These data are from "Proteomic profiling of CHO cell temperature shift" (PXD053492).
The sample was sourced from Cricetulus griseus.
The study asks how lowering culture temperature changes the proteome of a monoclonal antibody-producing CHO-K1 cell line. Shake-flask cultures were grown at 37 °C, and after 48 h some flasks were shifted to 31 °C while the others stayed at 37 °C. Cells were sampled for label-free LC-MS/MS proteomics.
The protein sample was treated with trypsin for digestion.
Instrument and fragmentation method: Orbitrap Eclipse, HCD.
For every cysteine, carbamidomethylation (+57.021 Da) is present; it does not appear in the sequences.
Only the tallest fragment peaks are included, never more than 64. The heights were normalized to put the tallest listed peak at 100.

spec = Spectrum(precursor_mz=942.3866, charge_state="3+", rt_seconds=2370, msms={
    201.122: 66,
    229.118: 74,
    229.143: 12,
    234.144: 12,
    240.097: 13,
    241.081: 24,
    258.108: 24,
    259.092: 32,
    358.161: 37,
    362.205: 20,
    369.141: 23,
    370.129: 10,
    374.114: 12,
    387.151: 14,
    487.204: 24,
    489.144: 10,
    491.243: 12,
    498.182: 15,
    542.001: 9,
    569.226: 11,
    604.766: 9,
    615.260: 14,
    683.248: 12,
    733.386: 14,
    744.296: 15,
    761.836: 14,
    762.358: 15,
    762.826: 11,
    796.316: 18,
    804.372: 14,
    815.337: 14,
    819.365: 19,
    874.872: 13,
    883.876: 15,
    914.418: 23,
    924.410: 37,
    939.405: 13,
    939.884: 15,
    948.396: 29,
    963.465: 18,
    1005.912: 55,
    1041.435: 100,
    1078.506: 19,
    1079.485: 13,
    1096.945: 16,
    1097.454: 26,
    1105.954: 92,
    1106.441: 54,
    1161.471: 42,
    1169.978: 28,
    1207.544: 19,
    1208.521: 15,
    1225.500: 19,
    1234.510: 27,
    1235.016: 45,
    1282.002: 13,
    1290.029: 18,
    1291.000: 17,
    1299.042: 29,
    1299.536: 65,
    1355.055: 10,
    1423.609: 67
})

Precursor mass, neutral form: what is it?
By the relation M = (m/z − 1.00728) × 3, M is 2824.138 Da.

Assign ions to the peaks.
234.144 = y2 | 362.205 = y4 | 491.243 = y5 | 733.386 = y7 | 963.465 = y9 | 1078.506 = y10 | 1207.544 = y11 | 1423.609 = y13 | 761.836 = y14++ | 819.365 = y15++ | 883.876 = y16++ | 948.396 = y17++ | 1005.912 = y18++ | 1041.435 = y19++ | 1105.954 = y20++ | 1169.978 = y21++ | 1234.510 = y22++ | 1299.042 = y23++ | 229.118 = b2 | 358.161 = b3 | 487.204 = b4 | 615.260 = b5 | 744.296 = b6 | 815.337 = b7 | 874.872 = y16-H2O++ | 939.405 = y17-H2O++ | 939.884 = y17-NH3++ | 1096.945 = y20-H2O++ | 1097.454 = y20-NH3++ | 1161.471 = y21-NH3++ | 1225.500 = y22-H2O++ | 1290.029 = y23-H2O++ | 1355.055 = y24-NH3++ | 201.122 = a2 | 240.097 = int(EQ-H2O) | 241.081 = int(EE-H2O) | 258.108 = int(EQ) | 259.092 = int(EE) | 369.141 = int(EEQ-H2O) | 387.151 = int(EEQ) | 489.144 = int(DEED) | 1235.016 = y22++ isotope | 1299.536 = y23++ isotope

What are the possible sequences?
  VEEEQEADEEDVSEEDTENKEGASK, 99%